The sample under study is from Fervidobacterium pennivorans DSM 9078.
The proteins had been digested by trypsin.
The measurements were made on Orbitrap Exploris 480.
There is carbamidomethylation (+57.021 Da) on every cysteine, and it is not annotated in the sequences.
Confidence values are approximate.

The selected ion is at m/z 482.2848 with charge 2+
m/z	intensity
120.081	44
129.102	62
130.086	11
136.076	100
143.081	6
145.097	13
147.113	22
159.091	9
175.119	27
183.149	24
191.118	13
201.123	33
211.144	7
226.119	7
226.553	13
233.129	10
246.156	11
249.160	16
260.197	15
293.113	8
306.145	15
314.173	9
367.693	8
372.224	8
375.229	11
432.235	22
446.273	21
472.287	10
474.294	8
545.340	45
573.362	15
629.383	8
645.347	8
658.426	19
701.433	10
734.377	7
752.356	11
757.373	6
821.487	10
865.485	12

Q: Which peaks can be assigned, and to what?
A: {"136.076": "immonium Y", "143.081": "b2", "175.119": "y1", "306.145": "b3", "446.273": "y4", "545.340": "y5", "658.426": "y6", "821.487": "y7"}

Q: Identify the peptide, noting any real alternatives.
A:
- AAYIVAISR, high, 99%

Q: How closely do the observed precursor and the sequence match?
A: The calculated m/z comes out at 482.2847, for an error of +0.1 ppm.